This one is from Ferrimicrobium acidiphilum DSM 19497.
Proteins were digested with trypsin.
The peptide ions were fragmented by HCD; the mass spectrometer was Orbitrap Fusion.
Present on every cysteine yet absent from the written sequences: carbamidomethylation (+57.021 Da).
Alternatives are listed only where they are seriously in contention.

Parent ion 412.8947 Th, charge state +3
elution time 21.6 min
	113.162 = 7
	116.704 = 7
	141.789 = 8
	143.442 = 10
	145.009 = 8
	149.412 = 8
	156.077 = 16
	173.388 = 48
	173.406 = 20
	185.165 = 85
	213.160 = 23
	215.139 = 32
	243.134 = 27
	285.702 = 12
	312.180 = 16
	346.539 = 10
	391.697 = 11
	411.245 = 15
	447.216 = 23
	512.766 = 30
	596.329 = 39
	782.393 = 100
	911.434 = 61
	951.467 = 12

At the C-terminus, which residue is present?
H, that is, histidine.

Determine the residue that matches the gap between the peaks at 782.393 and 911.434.
The two peaks differ by 129.041; this matches glutamate (E), residue mass 129.043.

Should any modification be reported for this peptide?
No modifications to list.

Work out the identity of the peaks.
  156.077 y1
  185.165 a2
  213.160 b2
  215.139 internal IE-CO
  243.134 internal IE
  312.180 y2
  391.697 y7++
  411.245 y3
  447.216 y8-H2O++
  512.766 y9++
  596.329 y5
  782.393 y7
  911.434 y8

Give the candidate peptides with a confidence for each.
IVIEGEGQVRH (confident, 99%)

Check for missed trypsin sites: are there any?
Missed cleavages: 1; C-terminal to R10.

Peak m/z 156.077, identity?
m/z 156.077 is y1: the last residue (H), charge 1+.